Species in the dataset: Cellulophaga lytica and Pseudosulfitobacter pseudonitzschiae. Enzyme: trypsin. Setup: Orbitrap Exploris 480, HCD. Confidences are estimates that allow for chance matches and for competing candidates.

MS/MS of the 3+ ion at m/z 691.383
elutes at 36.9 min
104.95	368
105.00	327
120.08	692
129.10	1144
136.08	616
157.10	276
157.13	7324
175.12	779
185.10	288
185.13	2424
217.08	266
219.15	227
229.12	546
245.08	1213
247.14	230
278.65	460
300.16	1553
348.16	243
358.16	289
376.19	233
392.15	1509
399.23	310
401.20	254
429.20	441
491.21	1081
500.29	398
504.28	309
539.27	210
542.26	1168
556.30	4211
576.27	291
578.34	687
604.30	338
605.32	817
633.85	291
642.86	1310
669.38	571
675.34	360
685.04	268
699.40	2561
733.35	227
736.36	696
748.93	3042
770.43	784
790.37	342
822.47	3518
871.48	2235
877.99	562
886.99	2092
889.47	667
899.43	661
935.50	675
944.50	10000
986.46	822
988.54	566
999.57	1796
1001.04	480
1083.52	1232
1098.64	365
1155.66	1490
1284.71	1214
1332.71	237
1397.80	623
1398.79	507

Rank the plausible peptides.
{"ALDEFVIEGVKTTIPFHR": 0.99}

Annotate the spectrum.
mz,ion
120.08,immonium F
129.10,internal-GV-CO
157.10,internal-GV
157.13,a2
175.12,y1
185.13,b2
217.08,internal-DE-CO
219.15,internal-FV-CO
229.12,internal-LD
245.08,internal-DE
247.14,internal-FV
278.65,y4^2
300.16,b3
358.16,internal-LDE
376.19,internal-EFV
392.15,internal-DEF
399.23,internal-VIEG
401.20,a4
429.20,b4
491.21,internal-DEFV
500.29,y8^2
539.27,y4-NH3
556.30,y4
576.27,b5
578.34,y10^2
633.85,y11-H2O^2
642.86,y11^2
669.38,y5
675.34,b6
699.40,y12^2
748.93,y13^2
770.43,y6
822.47,y14^2
871.48,y7
877.99,y15-H2O^2
886.99,y15^2
935.50,y16-H2O^2
944.50,y16^2
999.57,y8
1001.04,y17^2
1098.64,y9
1155.66,y10
1284.71,y11
1397.80,y12

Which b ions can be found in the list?
b2, b3, b4, b5 and b6.

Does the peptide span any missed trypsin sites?
1: after K11.

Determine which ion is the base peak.
m/z 944.50 = y16^2; the last 16 residues (DEFVIEGVKTTIPFHR), charge 2+.